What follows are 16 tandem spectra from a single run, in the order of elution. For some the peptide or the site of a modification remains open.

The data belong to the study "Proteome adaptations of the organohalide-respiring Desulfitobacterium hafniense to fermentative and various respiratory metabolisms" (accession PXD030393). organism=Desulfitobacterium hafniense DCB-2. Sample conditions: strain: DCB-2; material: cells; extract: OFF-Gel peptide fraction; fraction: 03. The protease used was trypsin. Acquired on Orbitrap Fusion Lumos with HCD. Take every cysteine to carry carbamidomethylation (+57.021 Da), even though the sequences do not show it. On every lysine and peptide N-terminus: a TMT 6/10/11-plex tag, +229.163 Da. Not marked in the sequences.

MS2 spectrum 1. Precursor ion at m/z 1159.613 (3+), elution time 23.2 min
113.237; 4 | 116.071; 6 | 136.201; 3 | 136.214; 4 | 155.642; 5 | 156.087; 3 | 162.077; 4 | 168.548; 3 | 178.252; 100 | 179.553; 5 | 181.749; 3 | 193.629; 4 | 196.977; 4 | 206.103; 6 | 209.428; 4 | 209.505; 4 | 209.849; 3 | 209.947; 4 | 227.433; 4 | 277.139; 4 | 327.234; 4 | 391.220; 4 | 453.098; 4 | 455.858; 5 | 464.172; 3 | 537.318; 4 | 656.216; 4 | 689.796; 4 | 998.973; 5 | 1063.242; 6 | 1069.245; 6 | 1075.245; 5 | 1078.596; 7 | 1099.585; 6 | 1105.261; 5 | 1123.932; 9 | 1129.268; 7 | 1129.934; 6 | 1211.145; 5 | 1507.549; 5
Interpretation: no peptide assigned

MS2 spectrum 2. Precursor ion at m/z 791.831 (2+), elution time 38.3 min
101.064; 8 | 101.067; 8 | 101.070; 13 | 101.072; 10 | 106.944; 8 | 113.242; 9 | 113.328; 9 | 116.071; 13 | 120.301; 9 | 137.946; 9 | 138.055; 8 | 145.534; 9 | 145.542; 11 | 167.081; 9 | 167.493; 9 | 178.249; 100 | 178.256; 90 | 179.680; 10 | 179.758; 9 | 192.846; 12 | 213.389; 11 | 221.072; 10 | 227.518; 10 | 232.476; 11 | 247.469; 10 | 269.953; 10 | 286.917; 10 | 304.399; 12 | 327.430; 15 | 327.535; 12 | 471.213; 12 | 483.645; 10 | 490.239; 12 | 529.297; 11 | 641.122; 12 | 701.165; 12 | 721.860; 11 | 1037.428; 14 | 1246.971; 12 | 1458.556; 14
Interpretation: unassigned

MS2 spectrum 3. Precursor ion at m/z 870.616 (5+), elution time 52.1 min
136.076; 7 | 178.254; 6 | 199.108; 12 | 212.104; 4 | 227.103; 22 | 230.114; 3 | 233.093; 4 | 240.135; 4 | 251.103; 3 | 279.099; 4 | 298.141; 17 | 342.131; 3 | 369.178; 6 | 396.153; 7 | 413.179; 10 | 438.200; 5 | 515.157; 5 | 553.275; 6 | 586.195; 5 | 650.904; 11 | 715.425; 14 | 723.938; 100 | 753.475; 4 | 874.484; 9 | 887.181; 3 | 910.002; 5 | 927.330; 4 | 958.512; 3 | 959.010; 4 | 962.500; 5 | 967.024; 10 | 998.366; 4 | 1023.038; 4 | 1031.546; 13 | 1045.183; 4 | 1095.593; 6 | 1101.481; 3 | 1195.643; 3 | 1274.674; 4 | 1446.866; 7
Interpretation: no peptide assigned

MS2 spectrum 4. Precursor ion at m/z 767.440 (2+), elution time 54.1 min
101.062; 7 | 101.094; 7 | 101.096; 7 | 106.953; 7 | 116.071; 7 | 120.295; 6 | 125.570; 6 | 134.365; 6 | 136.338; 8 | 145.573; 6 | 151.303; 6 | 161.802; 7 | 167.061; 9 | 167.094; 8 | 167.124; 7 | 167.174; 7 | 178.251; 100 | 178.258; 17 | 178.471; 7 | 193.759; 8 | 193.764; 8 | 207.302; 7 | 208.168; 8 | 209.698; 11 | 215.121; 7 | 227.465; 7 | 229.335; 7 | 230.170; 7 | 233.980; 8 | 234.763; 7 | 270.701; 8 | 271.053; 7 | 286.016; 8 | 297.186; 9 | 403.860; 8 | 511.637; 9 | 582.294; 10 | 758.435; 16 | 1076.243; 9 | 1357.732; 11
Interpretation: no peptide assigned

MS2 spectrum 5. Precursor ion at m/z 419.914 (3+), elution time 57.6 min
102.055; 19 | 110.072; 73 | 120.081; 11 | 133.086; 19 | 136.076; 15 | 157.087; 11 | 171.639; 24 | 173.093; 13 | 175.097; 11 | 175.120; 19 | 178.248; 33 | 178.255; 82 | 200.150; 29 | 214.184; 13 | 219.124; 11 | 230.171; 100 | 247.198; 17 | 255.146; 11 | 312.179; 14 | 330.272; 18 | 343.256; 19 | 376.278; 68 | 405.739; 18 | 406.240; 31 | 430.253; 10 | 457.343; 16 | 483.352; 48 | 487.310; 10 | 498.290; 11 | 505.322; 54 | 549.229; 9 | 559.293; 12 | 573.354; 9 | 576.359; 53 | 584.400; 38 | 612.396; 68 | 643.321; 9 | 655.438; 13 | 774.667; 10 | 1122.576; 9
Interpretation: no peptide assigned

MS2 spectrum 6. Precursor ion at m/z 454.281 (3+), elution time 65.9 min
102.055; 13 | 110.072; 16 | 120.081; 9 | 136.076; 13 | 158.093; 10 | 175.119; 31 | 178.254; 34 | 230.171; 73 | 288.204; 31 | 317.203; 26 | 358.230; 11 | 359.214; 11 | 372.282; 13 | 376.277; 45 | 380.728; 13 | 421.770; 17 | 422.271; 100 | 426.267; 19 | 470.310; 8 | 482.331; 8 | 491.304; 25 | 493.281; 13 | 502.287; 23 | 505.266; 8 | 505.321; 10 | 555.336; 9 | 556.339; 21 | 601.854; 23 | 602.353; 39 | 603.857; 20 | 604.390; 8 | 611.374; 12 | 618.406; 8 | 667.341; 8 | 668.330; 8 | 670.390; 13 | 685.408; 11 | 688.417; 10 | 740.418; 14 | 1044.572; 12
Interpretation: EIDRLEK - 65%
Marked peaks:
| m/z | ion |
|---|---|
| 102.055 | immonium E |
| 230.171 | tag ion |
| 359.214 | b1 |
| 376.277 | y1 |
| 493.281 | b6++ |
| 505.321 | y2 |
| 618.406 | y3 |

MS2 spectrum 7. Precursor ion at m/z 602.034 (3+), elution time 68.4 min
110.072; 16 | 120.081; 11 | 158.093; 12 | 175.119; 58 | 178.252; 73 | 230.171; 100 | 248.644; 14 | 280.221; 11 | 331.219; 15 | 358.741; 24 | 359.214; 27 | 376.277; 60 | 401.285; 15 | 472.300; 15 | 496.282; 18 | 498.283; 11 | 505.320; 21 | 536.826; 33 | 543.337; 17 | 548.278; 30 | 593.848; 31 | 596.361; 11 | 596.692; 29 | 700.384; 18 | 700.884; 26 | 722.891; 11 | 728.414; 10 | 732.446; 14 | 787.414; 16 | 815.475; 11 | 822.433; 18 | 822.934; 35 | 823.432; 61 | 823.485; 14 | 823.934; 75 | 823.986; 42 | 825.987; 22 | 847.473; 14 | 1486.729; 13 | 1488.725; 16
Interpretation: KELQDNIEK - 95%
PTMs: only the fixed ones; Calculated monoisotopic mass: 1803.0710 Da; Backbone bonds with an ion: 6 of 8; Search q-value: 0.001; Organism: Desulfitobacterium hafniense; Residues whose order the peaks leave open: K1-E2, L3-Q4
Marked peaks:
| m/z | ion |
|---|---|
| 230.171 | tag ion |
| 358.741 | b2++ |
| 376.277 | y1 |
| 505.320 | y2 |
| 536.826 | b5++ |
| 593.848 | b6++ |
| 596.361 | precursor-NH3+++ |
| 732.446 | y4 |
| 847.473 | y5 |

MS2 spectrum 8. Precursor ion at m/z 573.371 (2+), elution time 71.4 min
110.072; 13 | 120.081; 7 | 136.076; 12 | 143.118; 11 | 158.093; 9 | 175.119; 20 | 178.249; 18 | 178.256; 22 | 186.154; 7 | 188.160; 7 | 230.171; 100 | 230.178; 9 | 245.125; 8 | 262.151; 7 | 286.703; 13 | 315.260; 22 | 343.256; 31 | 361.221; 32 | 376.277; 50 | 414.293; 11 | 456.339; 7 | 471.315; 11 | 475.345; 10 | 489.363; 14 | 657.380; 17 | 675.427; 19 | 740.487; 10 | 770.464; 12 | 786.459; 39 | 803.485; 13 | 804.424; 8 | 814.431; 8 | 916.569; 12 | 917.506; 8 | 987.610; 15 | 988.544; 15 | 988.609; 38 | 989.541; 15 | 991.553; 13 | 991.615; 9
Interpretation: LAGADLK - 55%
Marked peaks:
| m/z | ion |
|---|---|
| 230.171 | tag ion |
| 315.260 | a1 |
| 343.256 | b1 |
| 376.277 | y1 |
| 414.293 | b2 |
| 471.315 | b3 |
| 489.363 | y2 |
| 657.380 | b5 |
| 675.427 | y4 |
| 770.464 | b6 |
| 786.459 | y6-NH3 |
| 803.485 | y6 |

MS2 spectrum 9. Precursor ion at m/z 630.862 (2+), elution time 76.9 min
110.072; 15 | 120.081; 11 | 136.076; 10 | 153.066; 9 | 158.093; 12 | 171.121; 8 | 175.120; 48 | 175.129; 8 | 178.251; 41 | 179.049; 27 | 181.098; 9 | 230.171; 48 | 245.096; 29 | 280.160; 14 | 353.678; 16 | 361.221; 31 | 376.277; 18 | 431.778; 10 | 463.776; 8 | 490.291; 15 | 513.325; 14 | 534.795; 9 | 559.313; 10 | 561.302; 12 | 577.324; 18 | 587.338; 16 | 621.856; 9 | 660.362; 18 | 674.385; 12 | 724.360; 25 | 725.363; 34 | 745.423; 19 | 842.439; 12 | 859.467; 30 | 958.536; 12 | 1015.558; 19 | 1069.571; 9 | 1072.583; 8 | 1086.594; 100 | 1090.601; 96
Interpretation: TAALNSEAVR - 30%; TAANLSEAVR - 10%
Marked peaks (top candidate):
| m/z | ion |
|---|---|
| 158.093 | y1-NH3 |
| 175.120 | y1 |
| 230.171 | tag ion |
| 561.302 | y5 |
| 621.856 | precursor-H2O++ |
| 842.439 | y8-NH3 |
| 859.467 | y8 |
| 1069.571 | b9-NH3 |
| 1086.594 | b9 |

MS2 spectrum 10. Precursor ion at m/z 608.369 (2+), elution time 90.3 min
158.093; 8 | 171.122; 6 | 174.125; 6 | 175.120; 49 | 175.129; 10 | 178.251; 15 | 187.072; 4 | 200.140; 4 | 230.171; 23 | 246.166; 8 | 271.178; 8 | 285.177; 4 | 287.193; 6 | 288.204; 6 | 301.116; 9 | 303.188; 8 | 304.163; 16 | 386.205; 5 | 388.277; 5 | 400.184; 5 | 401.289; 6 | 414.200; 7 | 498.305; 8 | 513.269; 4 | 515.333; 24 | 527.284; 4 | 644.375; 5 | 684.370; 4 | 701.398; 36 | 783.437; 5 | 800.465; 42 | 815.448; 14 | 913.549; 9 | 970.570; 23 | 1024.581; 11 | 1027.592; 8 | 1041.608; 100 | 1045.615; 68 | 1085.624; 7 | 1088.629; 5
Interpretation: QTINEILR - 55%; QTIENILR - 10%
Marked peaks (top candidate):
| m/z | ion |
|---|---|
| 158.093 | y1-NH3 |
| 175.120 | y1 |
| 230.171 | tag ion |
| 271.178 | y2-NH3 |
| 288.204 | y2 |
| 401.289 | y3 |
| 644.375 | y5 |
| 815.448 | b5 |

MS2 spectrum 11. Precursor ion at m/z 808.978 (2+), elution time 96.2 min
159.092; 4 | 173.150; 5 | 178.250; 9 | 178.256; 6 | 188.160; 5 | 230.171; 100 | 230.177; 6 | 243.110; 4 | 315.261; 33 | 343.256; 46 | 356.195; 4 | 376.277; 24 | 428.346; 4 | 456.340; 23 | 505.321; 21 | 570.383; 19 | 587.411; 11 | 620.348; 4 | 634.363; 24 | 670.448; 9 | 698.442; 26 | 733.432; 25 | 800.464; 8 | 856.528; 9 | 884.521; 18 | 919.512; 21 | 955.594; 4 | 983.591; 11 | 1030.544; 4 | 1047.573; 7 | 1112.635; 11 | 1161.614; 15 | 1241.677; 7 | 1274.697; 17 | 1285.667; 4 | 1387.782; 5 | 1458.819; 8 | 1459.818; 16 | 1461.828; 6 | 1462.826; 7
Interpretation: IINQWVEEK - 99%
PTMs: only the fixed ones; Calculated monoisotopic mass: 1615.9339 Da; Backbone bonds with an ion: 8 of 8; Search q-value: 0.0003; Organism: Desulfitobacterium hafniense; Residues whose order the peaks leave open: none
Marked peaks:
| m/z | ion |
|---|---|
| 159.092 | immonium W |
| 230.171 | tag ion |
| 243.110 | NQ internal |
| 315.261 | a1 |
| 343.256 | b1 |
| 356.195 | INQ internal |
| 376.277 | y1 |
| 428.346 | a2 |
| 456.340 | b2 |
| 505.321 | y2 |
| 570.383 | b3 |
| 634.363 | y3 |
| 670.448 | a4 |
| 698.442 | b4 |
| 733.432 | y4 |
| 800.464 | precursor-NH3++ |
| 856.528 | a5 |
| 884.521 | b5 |
| 919.512 | y5 |
| 955.594 | a6 |
| 983.591 | b6 |
| 1030.544 | y6-NH3 |
| 1047.573 | y6 |
| 1112.635 | b7 |
| 1161.614 | y7 |
| 1241.677 | b8 |
| 1274.697 | y8 |

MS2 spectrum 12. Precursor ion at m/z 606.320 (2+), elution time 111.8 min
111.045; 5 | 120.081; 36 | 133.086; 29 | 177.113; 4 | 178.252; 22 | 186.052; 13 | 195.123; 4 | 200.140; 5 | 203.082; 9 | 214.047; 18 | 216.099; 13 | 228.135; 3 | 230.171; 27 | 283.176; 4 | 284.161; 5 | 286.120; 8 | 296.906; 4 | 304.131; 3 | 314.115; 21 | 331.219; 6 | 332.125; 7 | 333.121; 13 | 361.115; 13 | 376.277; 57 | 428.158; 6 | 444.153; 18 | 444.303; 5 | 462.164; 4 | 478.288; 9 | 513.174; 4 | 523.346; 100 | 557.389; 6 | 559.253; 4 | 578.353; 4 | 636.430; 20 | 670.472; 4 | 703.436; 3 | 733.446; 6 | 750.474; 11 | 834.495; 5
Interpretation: no peptide assigned

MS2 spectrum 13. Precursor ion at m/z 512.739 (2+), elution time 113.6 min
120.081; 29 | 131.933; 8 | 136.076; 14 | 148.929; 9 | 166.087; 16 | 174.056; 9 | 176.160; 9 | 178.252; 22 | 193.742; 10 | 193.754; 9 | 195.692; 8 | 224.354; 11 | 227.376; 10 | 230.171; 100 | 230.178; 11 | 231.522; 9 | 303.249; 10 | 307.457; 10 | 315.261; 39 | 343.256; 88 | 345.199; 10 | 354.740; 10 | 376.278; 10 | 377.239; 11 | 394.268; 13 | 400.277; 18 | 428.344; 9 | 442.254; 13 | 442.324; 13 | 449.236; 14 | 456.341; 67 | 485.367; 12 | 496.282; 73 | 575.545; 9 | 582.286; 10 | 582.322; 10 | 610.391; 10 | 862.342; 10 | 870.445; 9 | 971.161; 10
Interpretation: unidentified

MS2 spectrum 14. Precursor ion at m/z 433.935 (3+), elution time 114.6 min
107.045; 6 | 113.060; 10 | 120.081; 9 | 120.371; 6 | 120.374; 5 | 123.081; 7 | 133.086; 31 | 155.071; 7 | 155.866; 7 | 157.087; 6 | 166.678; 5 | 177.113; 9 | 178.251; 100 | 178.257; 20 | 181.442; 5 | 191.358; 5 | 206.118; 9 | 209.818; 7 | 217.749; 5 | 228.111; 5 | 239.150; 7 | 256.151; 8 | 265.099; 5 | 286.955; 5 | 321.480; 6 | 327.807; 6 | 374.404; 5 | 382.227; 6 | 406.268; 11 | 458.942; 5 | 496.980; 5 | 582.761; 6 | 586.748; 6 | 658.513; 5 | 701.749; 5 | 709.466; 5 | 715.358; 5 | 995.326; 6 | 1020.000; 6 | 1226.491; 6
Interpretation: not identified

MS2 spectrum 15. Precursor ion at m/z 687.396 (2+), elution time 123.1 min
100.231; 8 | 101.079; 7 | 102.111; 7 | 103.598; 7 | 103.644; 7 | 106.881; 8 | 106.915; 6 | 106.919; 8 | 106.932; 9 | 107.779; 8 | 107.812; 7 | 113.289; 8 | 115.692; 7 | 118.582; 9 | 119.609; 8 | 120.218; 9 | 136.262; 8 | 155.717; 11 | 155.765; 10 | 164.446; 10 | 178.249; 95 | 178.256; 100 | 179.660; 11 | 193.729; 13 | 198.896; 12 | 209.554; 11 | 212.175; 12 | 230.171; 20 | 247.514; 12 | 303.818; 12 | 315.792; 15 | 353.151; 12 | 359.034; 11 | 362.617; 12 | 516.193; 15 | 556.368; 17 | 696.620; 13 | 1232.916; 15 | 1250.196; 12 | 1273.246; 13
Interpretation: unassigned

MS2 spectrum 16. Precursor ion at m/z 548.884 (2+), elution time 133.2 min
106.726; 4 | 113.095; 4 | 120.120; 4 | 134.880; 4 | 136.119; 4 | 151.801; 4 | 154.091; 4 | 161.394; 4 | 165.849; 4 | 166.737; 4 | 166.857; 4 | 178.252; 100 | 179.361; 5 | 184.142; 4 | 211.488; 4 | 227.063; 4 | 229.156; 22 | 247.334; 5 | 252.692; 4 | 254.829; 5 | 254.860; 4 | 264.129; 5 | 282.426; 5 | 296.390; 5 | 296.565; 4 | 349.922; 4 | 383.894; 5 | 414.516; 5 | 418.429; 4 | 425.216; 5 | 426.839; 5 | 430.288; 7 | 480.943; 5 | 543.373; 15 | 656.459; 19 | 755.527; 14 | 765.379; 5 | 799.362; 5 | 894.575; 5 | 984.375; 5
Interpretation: unassigned